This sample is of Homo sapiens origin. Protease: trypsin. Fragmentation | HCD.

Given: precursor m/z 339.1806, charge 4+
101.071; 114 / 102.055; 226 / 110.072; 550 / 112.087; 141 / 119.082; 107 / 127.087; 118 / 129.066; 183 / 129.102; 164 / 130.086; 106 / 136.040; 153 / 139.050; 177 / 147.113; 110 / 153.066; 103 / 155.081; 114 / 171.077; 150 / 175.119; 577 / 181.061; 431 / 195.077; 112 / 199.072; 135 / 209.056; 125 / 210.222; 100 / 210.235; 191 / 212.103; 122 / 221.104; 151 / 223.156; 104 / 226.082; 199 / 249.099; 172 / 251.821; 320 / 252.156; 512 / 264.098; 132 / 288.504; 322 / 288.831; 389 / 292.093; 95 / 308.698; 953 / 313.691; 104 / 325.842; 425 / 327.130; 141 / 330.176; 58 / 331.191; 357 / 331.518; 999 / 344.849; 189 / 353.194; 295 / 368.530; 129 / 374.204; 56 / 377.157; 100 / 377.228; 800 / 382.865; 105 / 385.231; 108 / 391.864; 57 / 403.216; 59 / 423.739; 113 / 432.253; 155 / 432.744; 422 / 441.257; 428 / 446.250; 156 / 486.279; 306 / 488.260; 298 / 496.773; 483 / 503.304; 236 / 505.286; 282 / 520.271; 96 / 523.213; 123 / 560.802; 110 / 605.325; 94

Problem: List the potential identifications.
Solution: ENTQQHITARR, probability 0.99

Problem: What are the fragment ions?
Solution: 101.071: imm Q, 102.055: a1, 110.072: imm H, 112.087: imm R-NH3, 175.119: y1, 226.082: b2-H2O, 251.821: y6+++, 252.156: y4++, 308.698: y5++, 327.130: b3-H2O, 377.228: y6++, 385.231: y3-NH3, 432.253: y7-H2O++, 432.744: y7-NH3++, 441.257: y7++, 486.279: y4-NH3, 496.773: y8-NH3++, 503.304: y4, 505.286: y8++

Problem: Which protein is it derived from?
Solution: Cathepsin G (CTSG, P08311), residues 83 to 93.

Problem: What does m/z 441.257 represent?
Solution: The annotation at m/z 441.257 is y7++, which stands for the last 7 residues (QHITARR), charge 2+.

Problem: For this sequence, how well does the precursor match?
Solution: Error in ppm: +1.8 (calculated m/z 339.1800).

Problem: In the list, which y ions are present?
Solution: y1, y4, y5, y6, y7 and y8.